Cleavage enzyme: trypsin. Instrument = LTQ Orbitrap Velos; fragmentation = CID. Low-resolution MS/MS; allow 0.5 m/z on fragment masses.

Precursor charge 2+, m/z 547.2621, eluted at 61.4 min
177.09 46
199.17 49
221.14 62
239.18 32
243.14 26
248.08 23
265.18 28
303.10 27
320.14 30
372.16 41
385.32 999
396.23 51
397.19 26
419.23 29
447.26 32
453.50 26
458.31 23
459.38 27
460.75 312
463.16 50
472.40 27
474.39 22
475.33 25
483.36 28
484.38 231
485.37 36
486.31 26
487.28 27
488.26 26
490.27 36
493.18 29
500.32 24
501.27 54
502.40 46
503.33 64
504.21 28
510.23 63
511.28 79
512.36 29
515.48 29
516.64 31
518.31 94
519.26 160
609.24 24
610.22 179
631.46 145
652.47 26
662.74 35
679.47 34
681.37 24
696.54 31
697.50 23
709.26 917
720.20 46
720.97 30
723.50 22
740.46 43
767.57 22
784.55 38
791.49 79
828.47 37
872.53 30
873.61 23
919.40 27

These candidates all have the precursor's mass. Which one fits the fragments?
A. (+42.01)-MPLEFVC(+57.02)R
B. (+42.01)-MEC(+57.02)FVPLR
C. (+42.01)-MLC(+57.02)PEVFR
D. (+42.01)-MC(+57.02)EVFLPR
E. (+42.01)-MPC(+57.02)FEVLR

B, (+42.01)-MEC(+57.02)FVPLR. The b and y ions that match come to 2 for A, 12 for B, 3 for C, 6 for D and 3 for E.

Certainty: secure, 99%
Fragment matches:
b2 303.10
y3 385.32
y7^2 460.75
b3 463.16
y4 484.38
y4 isotope 485.37
b4 610.22
y5 631.46
b5 709.26
y6 791.49
b7 919.40